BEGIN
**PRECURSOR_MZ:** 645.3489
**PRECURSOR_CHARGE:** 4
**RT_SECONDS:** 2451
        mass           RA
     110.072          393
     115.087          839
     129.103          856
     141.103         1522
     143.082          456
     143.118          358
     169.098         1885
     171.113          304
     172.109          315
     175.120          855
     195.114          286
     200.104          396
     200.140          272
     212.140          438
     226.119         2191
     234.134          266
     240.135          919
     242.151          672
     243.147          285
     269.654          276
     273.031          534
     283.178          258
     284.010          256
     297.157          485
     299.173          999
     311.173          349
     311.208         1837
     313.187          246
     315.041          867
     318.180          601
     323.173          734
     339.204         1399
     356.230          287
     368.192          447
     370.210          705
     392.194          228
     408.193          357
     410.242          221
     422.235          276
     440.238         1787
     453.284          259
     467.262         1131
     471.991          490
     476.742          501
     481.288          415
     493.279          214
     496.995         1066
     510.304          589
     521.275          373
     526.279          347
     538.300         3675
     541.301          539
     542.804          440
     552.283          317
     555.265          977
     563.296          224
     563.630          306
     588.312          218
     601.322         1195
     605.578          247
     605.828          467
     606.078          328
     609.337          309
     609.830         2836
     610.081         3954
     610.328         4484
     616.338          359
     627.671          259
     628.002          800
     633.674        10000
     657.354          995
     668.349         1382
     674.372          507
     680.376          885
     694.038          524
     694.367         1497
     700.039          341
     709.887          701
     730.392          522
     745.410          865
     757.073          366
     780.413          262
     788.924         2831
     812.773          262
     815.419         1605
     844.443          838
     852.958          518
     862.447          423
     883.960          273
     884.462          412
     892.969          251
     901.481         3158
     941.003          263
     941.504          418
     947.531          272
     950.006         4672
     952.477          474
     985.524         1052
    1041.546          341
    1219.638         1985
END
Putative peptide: AAPAGIQAPPQSAAKPGLHFIDQHR (confidence 99%)
Modifications: none
Calculated mass: 2577.3564 Da
Precursor mass error: +3.9 ppm
Source protein: Apoptosis-associated speck-like protein containing a CARD (PYCARD, Q9ULZ3)
Residues: 95-119
Fragment assignments:
immonium H	110.072
a2	115.087
AP-CO internal	141.103
b2	143.082
GI-CO internal	143.118
AP internal	169.098
GI internal	171.113
QA-CO internal	172.109
y1	175.120
PP internal	195.114
QA internal	200.104
AK internal	200.140
a3	212.140
PQ internal	226.119
b3	240.135
IQ internal	242.151
a4	283.178
QAP internal	297.157
GIQ internal	299.173
b4	311.173
IQA internal	313.187
PPQ internal	323.173
PAGI internal	339.204
b5	368.192
AGIQ internal	370.210
IQAP internal	410.242
y3	440.238
PAGIQ internal	467.262
y7++	476.742
y14+++	526.279
PAGIQA internal	538.300
PPQSAA internal	552.283
y4	555.265
y16+++	601.322
b7	609.337
y23++++	609.830
y23++++ isotope	610.081
y10++	610.328
y17+++	633.674
y18+++	657.354
y5	668.349
y11++	674.372
b8	680.376
y19+++	700.039
y12++	709.887
y13++	745.410
y22+++	780.413
y14++	788.924
y23+++	812.773
y6	815.419
y15-NH3++	844.443
y15++	852.958
y16-NH3++	892.969
y16++	901.481
y17-H2O++	941.003
y17-NH3++	941.504
y17++	950.006
y7	952.477
y18++	985.524
y10	1219.638

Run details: organism=Homo sapiens. For these spectra the fragmentation method was HCD.